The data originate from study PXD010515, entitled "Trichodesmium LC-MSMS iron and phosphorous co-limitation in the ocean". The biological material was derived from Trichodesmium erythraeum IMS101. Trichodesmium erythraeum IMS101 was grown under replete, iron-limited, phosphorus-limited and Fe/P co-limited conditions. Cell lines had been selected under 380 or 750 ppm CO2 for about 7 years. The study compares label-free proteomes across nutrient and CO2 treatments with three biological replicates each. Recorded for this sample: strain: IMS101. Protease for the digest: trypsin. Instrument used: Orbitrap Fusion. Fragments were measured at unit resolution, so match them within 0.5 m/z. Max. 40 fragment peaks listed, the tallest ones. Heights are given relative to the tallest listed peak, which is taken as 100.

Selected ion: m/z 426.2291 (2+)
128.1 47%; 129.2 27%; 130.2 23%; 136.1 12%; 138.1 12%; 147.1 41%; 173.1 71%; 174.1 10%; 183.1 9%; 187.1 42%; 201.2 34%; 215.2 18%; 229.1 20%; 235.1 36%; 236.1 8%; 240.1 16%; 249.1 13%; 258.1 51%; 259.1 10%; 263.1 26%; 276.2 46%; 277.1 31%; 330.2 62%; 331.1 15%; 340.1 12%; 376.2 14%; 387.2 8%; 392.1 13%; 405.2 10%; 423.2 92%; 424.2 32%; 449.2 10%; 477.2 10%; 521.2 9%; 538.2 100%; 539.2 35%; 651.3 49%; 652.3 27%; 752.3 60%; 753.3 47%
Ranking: {"VTIDFEK": "99%"}
PTMs: none; Theoretical neutral mass: 850.4436 Da; Measured neutral mass: 850.444 Da
Peak identities:
128.1 47% unknown; 129.2 27% unknown; 130.2 23% unknown; 136.1 12% unknown; 138.1 12% unknown; 147.1 41% y1; 173.1 71% a2; 174.1 10% unknown; 183.1 9% b2-H2O; 187.1 42% unknown; 201.2 34% b2; 215.2 18% unknown; 229.1 20% unknown; 235.1 36% unknown; 236.1 8% unknown; 240.1 16% unknown; 249.1 13% unknown; 258.1 51% unknown; 259.1 10% unknown; 263.1 26% unknown; 276.2 46% y2; 277.1 31% unknown; 330.2 62% unknown; 331.1 15% unknown; 340.1 12% unknown; 376.2 14% unknown; 387.2 8% unknown; 392.1 13% unknown; 405.2 10% y3-H2O; 423.2 92% y3; 424.2 32% y3 M+1; 449.2 10% unknown; 477.2 10% unknown; 521.2 9% y4-NH3; 538.2 100% y4; 539.2 35% y4 M+1; 651.3 49% y5; 652.3 27% y5 M+1; 752.3 60% y6; 753.3 47% unknown